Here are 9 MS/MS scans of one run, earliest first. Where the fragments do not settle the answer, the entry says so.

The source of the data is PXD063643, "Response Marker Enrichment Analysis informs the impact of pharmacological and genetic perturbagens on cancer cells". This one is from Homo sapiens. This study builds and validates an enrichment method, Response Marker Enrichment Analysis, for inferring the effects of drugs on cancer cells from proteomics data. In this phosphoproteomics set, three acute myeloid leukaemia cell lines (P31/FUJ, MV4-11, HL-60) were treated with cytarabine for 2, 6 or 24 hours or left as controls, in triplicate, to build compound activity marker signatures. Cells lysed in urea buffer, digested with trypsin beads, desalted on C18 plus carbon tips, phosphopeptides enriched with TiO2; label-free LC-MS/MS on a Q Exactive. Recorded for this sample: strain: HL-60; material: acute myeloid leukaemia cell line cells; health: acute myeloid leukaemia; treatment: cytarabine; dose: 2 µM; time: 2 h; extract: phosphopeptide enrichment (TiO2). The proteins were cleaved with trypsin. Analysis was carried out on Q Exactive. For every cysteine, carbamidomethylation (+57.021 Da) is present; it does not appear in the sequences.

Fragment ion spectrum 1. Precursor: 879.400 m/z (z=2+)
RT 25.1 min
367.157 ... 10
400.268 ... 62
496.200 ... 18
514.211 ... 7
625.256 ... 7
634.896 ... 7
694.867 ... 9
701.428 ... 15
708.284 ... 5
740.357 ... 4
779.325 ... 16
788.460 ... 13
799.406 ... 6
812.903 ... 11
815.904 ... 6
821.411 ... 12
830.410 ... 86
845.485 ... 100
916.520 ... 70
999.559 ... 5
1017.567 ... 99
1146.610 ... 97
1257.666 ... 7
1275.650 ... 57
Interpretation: SS(+79.97)DLEETAGSTSIPKR (fair) / S(+79.97)SDLEETAGSTSIPKR (speculative)
Localization is not certain.
Protein's organism: Homo sapiens
Marked peaks for the leading candidate: 400.27 (y3) | 701.43 (y6) | 788.46 (y7) | 845.49 (y8) | 916.52 (y9) | 1017.57 (y10) | 1146.61 (y11) | 1275.65 (y12) | 694.87 (y13²⁺) | 999.56 (y10-H2O) | 514.21 (b5-H3PO4) | 830.41 (parent-H3PO4²⁺)

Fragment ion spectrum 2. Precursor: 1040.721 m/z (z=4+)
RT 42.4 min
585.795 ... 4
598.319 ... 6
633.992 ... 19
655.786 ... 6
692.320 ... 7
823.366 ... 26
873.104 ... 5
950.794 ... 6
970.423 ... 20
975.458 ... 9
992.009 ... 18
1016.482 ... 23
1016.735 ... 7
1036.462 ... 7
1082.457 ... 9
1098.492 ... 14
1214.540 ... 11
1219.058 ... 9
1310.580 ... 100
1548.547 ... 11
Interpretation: KPS(+79.97)GLN(+0.98)GEASKSQEMVHLVNKESSETPDQFMTADETR at M+1 (speculative) / KPSGLNGEASKSQEMVHLVNKESS(+79.97)ETPDQFMTADETR at M+2 (speculative) / KPSGLNGEASKSQEMVHLVNKESSET(+79.97)PDQFMTADETR at M+2 (speculative) / KPSGLNGEASKSQEMVHLVNKES(+79.97)SETPDQFMTADETR at M+2 (speculative)
Marked peaks for the leading candidate: 692.32 (y6) | 823.37 (y7) | 970.42 (y8) | 1098.49 (y9) | 1310.58 (y11) | 655.79 (y11²⁺)

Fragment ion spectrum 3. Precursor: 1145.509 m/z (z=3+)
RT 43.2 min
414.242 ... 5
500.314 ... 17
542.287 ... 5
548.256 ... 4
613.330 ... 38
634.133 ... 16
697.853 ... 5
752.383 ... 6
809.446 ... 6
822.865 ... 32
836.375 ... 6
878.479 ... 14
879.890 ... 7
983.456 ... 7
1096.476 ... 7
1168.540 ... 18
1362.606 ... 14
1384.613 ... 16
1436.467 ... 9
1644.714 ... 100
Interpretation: KADVQAPVS(+79.97)PSETSQANPYSEGQFLDEHHSV (fair) / KADVQAPVSPSETS(+79.97)QANPYSEGQFLDEHHSV (speculative) / KADVQAPVSPS(+79.97)ETSQANPYSEGQFLDEHHSV (speculative)
Localization is not certain.
Protein's organism: Homo sapiens
Marked peaks for the leading candidate: 836.38 (y7) | 983.46 (y8) | 1168.54 (y10) | 1384.61 (y12) | 1644.71 (y14) | 822.87 (y14²⁺) | 879.89 (y15²⁺) | 414.24 (b4) | 542.29 (b5) | 613.33 (b6) | 809.45 (b8) | 1362.61 (y25-H3PO4²⁺) | 878.48 (b9-H3PO4)

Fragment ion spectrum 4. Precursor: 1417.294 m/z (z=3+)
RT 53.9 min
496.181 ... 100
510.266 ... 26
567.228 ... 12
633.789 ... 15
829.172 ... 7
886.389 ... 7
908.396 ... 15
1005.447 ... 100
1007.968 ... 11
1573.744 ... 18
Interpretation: ALSSQES(+79.97)KPEHQGLAEPENDQLPEEYQQPPPFAPGYC at M+2 (speculative) / ALSSQESKPEHQGLAEPENDQLPEEY(+79.97)QQPPPFAPGYC at M+2 (speculative) / ALSS(+79.97)QESKPEHQGLAEPENDQLPEEYQQPPPFAPGYC at M+2 (speculative) / ALS(+79.97)SQESKPEHQGLAEPENDQLPEEYQQPPPFAPGYC at M+2 (speculative)
Localization is not certain.
Marked peaks for the leading candidate: 496.18 (y4) | 567.23 (y5) | 908.40 (y8) | 1005.45 (y9) | 1007.97 (b19-H3PO4²⁺)

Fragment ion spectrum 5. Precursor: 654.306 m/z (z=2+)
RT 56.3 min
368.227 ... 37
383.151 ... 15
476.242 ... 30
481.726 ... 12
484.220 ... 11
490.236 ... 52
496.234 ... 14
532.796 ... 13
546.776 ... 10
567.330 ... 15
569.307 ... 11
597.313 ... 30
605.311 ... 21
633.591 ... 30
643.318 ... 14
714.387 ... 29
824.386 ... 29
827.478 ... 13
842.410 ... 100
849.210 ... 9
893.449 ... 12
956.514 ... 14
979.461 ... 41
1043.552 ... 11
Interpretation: S(+79.97)PSELFAQHIV (firm)
Protein's organism: Homo sapiens
Marked peaks: 368.23 (y3) | 567.33 (y5) | 714.39 (y6) | 827.48 (y7) | 956.51 (y8) | 1043.55 (y9) | 383.15 (b4-H3PO4) | 496.23 (b5-H3PO4) | 643.32 (b6-H3PO4) | 842.41 (b8-H3PO4) | 979.46 (b9-H3PO4) | 490.24 (b9-H3PO4²⁺) | 546.78 (b10-H3PO4²⁺) | 605.31 (parent-H3PO4²⁺)

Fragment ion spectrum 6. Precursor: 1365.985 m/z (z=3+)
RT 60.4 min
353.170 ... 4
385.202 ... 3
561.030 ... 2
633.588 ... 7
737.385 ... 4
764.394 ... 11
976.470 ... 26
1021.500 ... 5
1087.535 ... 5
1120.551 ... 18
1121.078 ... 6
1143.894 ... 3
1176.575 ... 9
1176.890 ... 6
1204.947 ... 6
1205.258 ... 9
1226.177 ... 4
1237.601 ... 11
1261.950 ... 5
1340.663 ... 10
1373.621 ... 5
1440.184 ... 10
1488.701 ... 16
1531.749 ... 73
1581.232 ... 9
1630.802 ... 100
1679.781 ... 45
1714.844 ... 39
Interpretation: LAEAPSPAPTPSPTPVEDLGPQTSTS(+79.97)PGRLSPDFAEELR at M+1 (tentative) / LAEAPSPAPTPSPTPVEDLGPQTSTSPGRLS(+79.97)PDFAEELR at M+1 (speculative) / LAEAPSPAPTPSPTPVEDLGPQTS(+79.97)TSPGRLSPDFAEELR at M+1 (speculative) / LAEAPSPAPTPSPTPVEDLGPQTST(+79.97)SPGRLSPDFAEELR at M+1 (speculative)
Localization is not certain.
Marked peaks for the leading candidate: 764.39 (y6) | 976.47 (y8) | 1176.58 (y10) | 1440.18 (y26²⁺) | 1488.70 (y27²⁺) | 1679.78 (y31²⁺) | 385.20 (b4) | 737.39 (b8) | 1120.55 (y21-H3PO4²⁺) | 1340.66 (y25-H3PO4²⁺) | 1531.75 (y29-H3PO4²⁺) | 1630.80 (y31-H3PO4²⁺) | 1714.84 (y33-H3PO4²⁺)

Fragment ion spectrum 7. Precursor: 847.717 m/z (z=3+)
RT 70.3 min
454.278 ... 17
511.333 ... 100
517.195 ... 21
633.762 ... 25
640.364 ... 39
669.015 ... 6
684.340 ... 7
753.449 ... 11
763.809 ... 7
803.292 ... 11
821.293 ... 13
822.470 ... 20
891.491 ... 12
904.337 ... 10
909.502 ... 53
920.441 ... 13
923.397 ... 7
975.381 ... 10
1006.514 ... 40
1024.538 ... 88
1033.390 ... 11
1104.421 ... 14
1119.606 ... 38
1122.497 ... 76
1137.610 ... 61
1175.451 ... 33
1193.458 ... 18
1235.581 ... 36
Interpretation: SMDDDSGLTEAALLDSS(+79.97)LEGPLPK (good)
Protein's organism: Homo sapiens
Marked peaks: 511.33 (y5) | 640.36 (y6) | 753.45 (y7) | 920.44 (y8) | 1122.50 (y10) | 1235.58 (y11) | 821.29 (b8) | 1193.46 (b12) | 822.47 (y8-H3PO4) | 909.50 (y9-H3PO4) | 1024.54 (y10-H3PO4) | 1137.61 (y11-H3PO4) | 803.29 (b8-H2O) | 904.34 (b9-H2O) | 1033.39 (b10-H2O) | 1104.42 (b11-H2O) | 1175.45 (b12-H2O)

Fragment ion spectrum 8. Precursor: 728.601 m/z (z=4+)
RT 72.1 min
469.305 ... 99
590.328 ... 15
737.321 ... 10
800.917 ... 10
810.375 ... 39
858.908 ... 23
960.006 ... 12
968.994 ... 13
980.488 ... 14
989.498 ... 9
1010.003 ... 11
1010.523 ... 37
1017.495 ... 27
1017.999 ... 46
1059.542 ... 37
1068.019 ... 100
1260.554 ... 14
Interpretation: SSFLDQVTGFLGEHGQLDGLSSS(+79.97)PPKK (tentative) / SSFLDQVTGFLGEHGQLDGLSS(+79.97)SPPKK (speculative) / SSFLDQVTGFLGEHGQLDGLS(+79.97)SSPPKK (speculative)
Localization is not certain.
Marked peaks for the leading candidate: 810.38 (y7) | 980.49 (y9) | 858.91 (y16²⁺) | 1017.50 (y19²⁺) | 1068.02 (y20²⁺) | 1018.00 (y19²⁺ 13C)

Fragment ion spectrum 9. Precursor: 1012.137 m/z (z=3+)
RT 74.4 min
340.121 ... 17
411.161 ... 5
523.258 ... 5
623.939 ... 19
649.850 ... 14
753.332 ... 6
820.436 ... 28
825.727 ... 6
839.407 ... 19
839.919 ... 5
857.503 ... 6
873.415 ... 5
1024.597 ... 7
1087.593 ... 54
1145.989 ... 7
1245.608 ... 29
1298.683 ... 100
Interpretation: CVPAPGAGASGGTS(+79.97)PSATQPNPAVFIFEHK at M+2 (speculative) / CVPAPGAGASGGTSPS(+79.97)ATQPNPAVFIFEHK at M+2 (speculative) / CVPAPGAGAS(+79.97)GGTSPSATQPNPAVFIFEHK at M+2 (speculative) / CVPAPGAGASGGT(+79.97)SPSATQPNPAVFIFEHK at M+2 (speculative)
Localization is not certain.
Marked peaks for the leading candidate: 820.44 (y6) | 1087.59 (y9) | 1298.68 (y11) | 649.85 (y11²⁺)